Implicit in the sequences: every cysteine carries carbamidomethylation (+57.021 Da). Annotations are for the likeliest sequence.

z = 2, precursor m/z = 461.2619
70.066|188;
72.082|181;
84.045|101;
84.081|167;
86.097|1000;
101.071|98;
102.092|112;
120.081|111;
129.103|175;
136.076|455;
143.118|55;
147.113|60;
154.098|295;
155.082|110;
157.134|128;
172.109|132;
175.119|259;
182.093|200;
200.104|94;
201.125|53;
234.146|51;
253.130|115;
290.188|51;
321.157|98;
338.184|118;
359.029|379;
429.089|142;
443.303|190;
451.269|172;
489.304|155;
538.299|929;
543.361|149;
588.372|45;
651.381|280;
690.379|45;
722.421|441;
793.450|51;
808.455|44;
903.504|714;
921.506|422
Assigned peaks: 84.045 immonium Q-NH3, 86.097 immonium L/I, 101.071 a1, 136.076 immonium Y, 172.109 a2, 175.119 y1, 182.093 b2-H2O, 200.104 b2, 201.125 LS internal, 253.130 b3-H2O, 321.157 y2-NH3, 338.184 y2, 451.269 y3, 538.299 y4, 651.381 y5, 722.421 y6, 793.450 y7
Best candidate: QAALSLYR
Posterior probability: 99%
Elemental formula: C41H68N12O12
Monoisotopic mass: 920.5080 Da
Mass error: +1.4 ppm
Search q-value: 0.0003
Protein: NADH dehydrogenase [ubiquinone] 1 beta subcomplex subunit 9 (BJF96_g10052, A0A2J8E8P8)
Taxon: Verticillium dahliae
Precursor neutral mass: 920.509 Da

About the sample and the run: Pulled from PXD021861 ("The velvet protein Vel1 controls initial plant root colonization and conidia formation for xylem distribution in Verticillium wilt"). Biological source: Verticillium dahliae JR2. The sample: strain: JR2; material: mycelium; medium: potato dextrose medium; time: 72 h growth; extract: GFP-Trap affinity pull-down. Enzymatic digestion was performed using trypsin. The instrument used was Q Exactive HF. Peaks come from MaxQuant's processed lists, in which most multiply charged fragments are given as 1+.